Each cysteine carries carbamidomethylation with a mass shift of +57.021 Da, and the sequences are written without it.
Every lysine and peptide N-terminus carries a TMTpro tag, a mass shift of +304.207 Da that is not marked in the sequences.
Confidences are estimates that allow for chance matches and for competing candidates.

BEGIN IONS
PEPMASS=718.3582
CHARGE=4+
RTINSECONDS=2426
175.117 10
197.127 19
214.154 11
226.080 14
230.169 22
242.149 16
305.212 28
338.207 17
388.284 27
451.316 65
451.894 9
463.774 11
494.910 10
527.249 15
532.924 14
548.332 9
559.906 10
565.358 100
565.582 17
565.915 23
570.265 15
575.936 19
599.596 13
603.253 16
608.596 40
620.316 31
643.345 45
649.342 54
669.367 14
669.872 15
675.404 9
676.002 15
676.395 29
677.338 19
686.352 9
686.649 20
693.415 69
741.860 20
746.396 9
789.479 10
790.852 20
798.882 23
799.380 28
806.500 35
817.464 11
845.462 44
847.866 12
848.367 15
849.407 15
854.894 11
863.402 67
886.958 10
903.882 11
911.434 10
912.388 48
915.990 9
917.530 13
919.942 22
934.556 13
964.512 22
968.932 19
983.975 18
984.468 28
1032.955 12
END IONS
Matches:
#1 RVTQHES[Phospho]DNENEIQIQNK [0.99]
Precursor mass error: -6.3 ppm; Backbone bonds with an ion: 10 of 17; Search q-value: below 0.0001; Observed mass: 2869.404 Da; Residues the ladder does not order: R1-Q4, E6-E10
Ions assigned:
  214.154 internal-IQ-CO
  242.149 internal-IQ
  305.212 intact tag
  451.316 y1+
  463.774 b5++
  548.332 y2-NH3+
  565.358 y2+
  565.582 b11+++
  565.915 b11+++ isotope
  608.596 b12+++
  620.316 b8-H3PO4++
  675.404 y3-H2O+
  676.395 y3-NH3+
  677.338 b9-H3PO4++
  693.415 y3+
  741.860 b10-H3PO4++
  789.479 b4+
  790.852 b10++
  798.882 b11-H3PO4++
  799.380 b11-H3PO4++ isotope
  806.500 y4+
  847.866 b11++
  848.367 b11++ isotope
  863.402 b12-H3PO4++
  903.882 b12-NH3++
  912.388 b12++
  917.530 y5-NH3+
  919.942 b13-H3PO4++
  934.556 y5+
  968.932 b13++
  983.975 b14-H3PO4++
  984.468 b14-H3PO4++ isotope
  1032.955 b14++

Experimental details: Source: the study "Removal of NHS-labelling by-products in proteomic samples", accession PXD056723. The study's record names Homo sapiens and Bos taurus. Recorded for this sample: strain: Expi293; material: cell line tryptic peptides; treatment: pooled quench conditions; extract: phosphopeptide enriched (Zr IMAC); pooled channels: Tris, hydroxylamine, methylamine quench. Protein cleavage by trypsin. Mass spectrometer: Orbitrap Ascend. Fragmentation method: HCD.